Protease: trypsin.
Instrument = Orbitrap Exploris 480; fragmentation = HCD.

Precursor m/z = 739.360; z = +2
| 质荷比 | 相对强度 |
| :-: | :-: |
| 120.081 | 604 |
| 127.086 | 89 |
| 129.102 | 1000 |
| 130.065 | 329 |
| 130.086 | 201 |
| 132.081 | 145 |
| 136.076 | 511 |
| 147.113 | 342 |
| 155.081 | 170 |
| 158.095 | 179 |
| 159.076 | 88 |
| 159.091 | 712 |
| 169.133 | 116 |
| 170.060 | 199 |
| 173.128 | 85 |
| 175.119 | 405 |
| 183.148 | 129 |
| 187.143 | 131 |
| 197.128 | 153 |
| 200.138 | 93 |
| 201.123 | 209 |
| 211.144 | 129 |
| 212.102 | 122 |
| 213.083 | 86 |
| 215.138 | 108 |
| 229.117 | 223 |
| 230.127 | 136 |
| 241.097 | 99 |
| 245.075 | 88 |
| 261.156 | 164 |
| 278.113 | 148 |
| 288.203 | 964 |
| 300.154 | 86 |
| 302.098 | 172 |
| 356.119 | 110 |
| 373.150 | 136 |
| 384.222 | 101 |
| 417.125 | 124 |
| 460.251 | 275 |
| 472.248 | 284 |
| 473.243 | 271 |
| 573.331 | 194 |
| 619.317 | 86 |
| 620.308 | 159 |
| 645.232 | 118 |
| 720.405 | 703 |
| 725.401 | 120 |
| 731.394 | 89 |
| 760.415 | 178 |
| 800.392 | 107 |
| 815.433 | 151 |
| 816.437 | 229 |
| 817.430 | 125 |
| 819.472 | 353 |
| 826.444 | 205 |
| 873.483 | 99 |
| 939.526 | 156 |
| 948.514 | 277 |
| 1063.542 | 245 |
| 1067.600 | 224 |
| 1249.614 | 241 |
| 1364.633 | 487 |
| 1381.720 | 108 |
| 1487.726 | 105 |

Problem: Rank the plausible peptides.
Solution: IN(deam)GEDEVFIGDIR, 0.99

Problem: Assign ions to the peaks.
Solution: 120.08 = F immonium | 158.10 = y1-NH3 | 175.12 = y1 | 201.12 = a2 | 229.12 = b2 | 288.20 = y2 | 302.10 = internal N(deam)GE | 417.13 = internal N(deam)GED | 460.25 = y4 | 573.33 = y5 | 720.41 = y6 | 819.47 = y7 | 948.51 = y8 | 1063.54 = y9 | 1249.61 = y11 | 1364.63 = y12

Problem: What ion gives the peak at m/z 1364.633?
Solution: The m/z 1364.633 peak is y12, meaning the last 12 residues (NGEDEVFIGDIR), charge 1+.

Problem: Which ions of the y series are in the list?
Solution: y1, y2, y4, y5, y6, y7, y8, y9, y11 and y12.

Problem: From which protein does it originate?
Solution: Uncharacterized protein At2g37660, chloroplastic (At2g37660, O80934), residues 118 to 130 (other genes whose proteins hold it: 3).